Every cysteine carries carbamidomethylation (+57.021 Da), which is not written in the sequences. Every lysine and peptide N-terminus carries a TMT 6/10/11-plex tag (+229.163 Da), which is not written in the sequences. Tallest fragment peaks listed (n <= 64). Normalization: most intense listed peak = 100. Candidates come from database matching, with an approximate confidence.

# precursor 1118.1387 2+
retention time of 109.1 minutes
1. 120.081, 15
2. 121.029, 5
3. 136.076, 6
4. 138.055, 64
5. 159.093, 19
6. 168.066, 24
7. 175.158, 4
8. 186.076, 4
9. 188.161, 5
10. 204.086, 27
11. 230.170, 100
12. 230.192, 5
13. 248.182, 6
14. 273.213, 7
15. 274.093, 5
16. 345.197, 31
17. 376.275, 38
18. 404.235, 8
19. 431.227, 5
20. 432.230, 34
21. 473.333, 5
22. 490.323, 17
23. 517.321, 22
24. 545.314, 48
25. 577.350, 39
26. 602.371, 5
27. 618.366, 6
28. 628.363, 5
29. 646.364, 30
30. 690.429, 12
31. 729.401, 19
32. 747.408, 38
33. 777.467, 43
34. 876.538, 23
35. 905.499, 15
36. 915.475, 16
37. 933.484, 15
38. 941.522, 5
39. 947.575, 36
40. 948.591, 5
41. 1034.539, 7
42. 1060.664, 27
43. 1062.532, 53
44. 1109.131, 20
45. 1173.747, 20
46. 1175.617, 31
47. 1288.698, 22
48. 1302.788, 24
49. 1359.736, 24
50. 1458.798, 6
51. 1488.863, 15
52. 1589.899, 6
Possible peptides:
1) DSITTWEILAVSLSNK: secure
PTMs: only the fixed ones; Monoisotopic mass: 2234.2564 Da; Bond coverage: 15 of 15; Taxon: Felis catus; Measured neutral mass: 2234.263 Da
Identified fragments: 159.093: immonium W; 230.170: cleaved tag; 345.197: b1+; 376.275: y1+; 404.235: a2+; 432.230: b2+; 490.323: y2+; 517.321: a3+; 545.314: b3+; 577.350: y3+; 618.366: a4+; 646.364: b4+; 690.429: y4+; 729.401: b5-H2O+; 747.408: b5+; 777.467: y5+; 876.538: y6+; 905.499: a6+; 915.475: b6-H2O+; 933.484: b6+; 947.575: y7+; 1034.539: a7+; 1060.664: y8+; 1062.532: b7+; 1109.131: p-H2O++; 1173.747: y9+; 1175.617: b8+; 1288.698: b9+; 1302.788: y10+; 1359.736: b10+; 1458.798: b11+; 1488.863: y11+; 1589.899: y12+

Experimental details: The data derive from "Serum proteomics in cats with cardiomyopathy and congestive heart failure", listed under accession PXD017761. The sample comes from Felis catus. The study looks for serum protein biomarkers of feline primary cardiomyopathy with congestive heart failure. Serum from cats with cardiomyopathy and congestive heart failure, cats with asymptomatic cardiomyopathy and healthy cats was compared by TMT-based quantitative proteomics. Each run is a TMT sixplex pool of five samples plus a pooled internal standard. Digestion enzyme: trypsin. Tandem mass spectra were obtained on Q Exactive.